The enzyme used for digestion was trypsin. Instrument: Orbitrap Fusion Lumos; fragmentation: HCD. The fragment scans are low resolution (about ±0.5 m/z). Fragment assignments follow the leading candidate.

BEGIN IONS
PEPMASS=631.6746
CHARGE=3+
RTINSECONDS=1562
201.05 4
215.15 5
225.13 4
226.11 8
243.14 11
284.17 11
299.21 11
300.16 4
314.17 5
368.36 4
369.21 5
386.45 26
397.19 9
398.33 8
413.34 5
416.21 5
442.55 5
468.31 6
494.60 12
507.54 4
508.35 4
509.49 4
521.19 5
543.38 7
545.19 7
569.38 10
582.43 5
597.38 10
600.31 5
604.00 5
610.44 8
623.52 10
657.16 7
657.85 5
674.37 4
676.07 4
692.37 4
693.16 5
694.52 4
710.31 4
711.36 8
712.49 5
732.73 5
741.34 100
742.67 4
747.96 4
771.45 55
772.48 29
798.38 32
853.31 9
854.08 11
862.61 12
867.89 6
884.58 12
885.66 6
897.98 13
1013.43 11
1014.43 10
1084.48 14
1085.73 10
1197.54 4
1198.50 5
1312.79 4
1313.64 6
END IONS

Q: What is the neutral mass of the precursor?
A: M = (m/z − 1.00728) × 3 = 1892.002 Da.

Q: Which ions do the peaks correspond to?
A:
- 416.21: y3+
- 674.37: y5+
- 771.45: y6+
- 386.45: y6++
- 884.58: y7+
- 1013.43: y8+
- 507.54: y8++
- 1084.48: y9+
- 1312.79: y11+
- 692.37: y12++
- 741.34: y13++
- 494.60: y13+++
- 798.38: y14++
- 299.21: b3+
- 413.34: b4+
- 610.44: b12++
- 853.31: y15-H2O++ or y15-NH3++
- 772.48: y6+ iso1
- 885.66: y7+ iso1

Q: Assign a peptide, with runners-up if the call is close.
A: VAQNPADLAELPEEKIR
Conf.: 0.99